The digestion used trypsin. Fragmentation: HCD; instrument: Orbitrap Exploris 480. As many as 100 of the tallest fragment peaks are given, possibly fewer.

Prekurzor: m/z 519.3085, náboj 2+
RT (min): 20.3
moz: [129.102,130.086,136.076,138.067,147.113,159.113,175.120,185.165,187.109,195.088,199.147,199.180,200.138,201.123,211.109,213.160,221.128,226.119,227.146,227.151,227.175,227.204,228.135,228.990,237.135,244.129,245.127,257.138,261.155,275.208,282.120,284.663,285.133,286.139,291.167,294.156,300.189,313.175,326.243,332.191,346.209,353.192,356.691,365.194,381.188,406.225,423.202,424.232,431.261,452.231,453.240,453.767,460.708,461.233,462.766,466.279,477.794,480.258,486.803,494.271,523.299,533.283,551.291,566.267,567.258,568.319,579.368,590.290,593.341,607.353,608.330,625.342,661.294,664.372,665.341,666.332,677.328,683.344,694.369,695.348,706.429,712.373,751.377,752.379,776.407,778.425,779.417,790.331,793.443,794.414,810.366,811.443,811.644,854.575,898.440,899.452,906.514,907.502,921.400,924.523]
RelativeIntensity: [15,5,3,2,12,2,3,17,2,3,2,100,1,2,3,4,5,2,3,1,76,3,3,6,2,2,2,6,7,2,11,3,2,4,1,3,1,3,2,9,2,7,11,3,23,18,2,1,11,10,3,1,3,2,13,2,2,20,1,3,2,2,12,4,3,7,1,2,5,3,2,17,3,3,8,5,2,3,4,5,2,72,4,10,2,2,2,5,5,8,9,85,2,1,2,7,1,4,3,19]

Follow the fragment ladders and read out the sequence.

From precursor m/z 519.3085 and charge 2+, the neutral mass comes to 1036.602 Da.

Reading from the C-terminal end, the y series starts at water plus a proton (19.018):
y1 147.113: +128.095 = K
y2 261.155: +114.042 = N
y3 332.191: +71.036 = A
y4 431.261: +99.070 = V
y5 568.319: +137.058 = H
y6 625.342: +57.023 = G
y7 712.373: +87.031 = S
y8 811.443: +99.070 = V
y9 924.523: +113.080 = L/I
Subtracting the last y ion from MH+: 113.09 = L/I

b ions in order from the N-terminus, measured from a proton (1.007):
b2 227.175: +226.168 = tentatively L/I + L/I
b3 326.243: +99.068 = V
b? 607.353: +281.110 = an unread stretch
b? 706.429: +99.076 = V
Whole peptide (MH+, less water) minus the last b ion: 313.17 = an unread stretch

The peptide comes out as ILVSGHVANK, calculated mass 1036.603 Da. The mass differences alone cannot distinguish L from I.

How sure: almost certain
Peak identities: y1 147.113, y2 261.155, y3 332.191, y4 431.261, y5 568.319, y5++ 284.663, y6 625.342, y6++ 313.175, y7 712.373, y7++ 356.691, y8 811.443, y8++ 406.225, y9 924.523, y9++ 462.766, b2 227.175, b3 326.243, b6 607.353, b7 706.429, y1-H2O 129.102, y1-NH3 130.086, y2-NH3 244.129, y5-NH3 551.291, y7-H2O 694.369, y7-NH3 695.348, y8-NH3 794.414, y9-H2O 906.514, y9-NH3 907.502, a2 199.180, internal VS-CO 159.113, internal LV-CO 185.165, internal VS 187.109, internal GH 195.088, internal LV 213.160, internal HV 237.135, internal SGH 282.120, internal GHV 294.156, internal GHVA 365.194, internal VSGH 381.188